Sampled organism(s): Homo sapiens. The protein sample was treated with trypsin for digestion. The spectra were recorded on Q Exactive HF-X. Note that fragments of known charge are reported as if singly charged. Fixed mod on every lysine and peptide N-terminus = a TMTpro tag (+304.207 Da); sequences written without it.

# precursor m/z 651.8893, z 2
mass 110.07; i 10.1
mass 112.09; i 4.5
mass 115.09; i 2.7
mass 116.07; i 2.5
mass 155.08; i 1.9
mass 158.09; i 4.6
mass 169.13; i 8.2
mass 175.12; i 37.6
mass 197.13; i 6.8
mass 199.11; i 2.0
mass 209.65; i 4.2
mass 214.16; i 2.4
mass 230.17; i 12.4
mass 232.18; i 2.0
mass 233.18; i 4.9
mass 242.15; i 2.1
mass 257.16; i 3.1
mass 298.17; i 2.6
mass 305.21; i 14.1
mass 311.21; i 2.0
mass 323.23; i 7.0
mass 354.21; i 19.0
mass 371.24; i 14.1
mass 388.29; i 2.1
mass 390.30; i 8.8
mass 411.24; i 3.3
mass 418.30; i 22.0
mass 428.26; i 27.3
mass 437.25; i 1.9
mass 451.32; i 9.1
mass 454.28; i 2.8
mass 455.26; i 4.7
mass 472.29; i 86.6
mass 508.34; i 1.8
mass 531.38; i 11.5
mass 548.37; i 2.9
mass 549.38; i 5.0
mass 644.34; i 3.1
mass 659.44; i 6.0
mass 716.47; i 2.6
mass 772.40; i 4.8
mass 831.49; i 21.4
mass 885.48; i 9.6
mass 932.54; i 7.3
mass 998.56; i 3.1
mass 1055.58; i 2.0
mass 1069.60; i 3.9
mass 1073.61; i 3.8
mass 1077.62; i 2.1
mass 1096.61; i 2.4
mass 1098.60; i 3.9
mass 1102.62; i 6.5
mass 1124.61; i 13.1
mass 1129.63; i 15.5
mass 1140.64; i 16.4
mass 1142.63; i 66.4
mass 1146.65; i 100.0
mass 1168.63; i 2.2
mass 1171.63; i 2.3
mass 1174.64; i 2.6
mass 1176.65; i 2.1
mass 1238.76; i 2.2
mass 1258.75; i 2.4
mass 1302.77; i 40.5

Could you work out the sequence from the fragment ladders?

The 2+ precursor ion, m/z 651.8893, has neutral mass 1301.764 Da.

y-ion ladder, read starting at the C-terminus, from H2O plus a proton (19.018):
y1 175.12: +156.10 = R
y3 371.24: +196.12 = a gap consistent with P + V
y4 472.29: +101.05 = T
y6 644.34: +172.05 = a gap consistent with D + G
y7 772.40: +128.06 = Q
y8 885.48: +113.08 = L/I
From the last y ion to the whole peptide (MH+): 417.29 = L/I with the terminal +304.21

b series from the N-terminal end, starting value H+ (1.007):
b1 418.30: +417.29 = L/I with the terminal +304.21
b2 531.38: +113.08 = L/I
b3 659.44: +128.06 = Q
b4 716.47: +57.03 = G
b5 831.49: +115.02 = D
b6 932.54: +101.05 = T
Subtracting water and the last b ion from MH+: 352.22 = residues not identified by this step

Result: LLQGDT[gap 196.12]R, incomplete where a mass is shown. Any L could be I.

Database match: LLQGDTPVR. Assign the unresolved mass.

PV accounts for the 196.12 gap (calc. 196.121).
The peptide's calculated mass is 1301.763 Da.

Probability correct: 0.99
Identified fragments: 112.09 = imm(R-17); 158.09 = y1-17; 175.12 = y1; 257.16 = y2-17; 305.21 = whole tag; 354.21 = y3-17; 371.24 = y3; 390.30 = a1; 418.30 = b1; 454.28 = y4-18; 455.26 = y4-17; 472.29 = y4; 531.38 = b2; 644.34 = y6; 659.44 = b3; 716.47 = b4; 772.40 = y7; 831.49 = b5; 885.48 = y8; 932.54 = b6; 1302.77 = precursor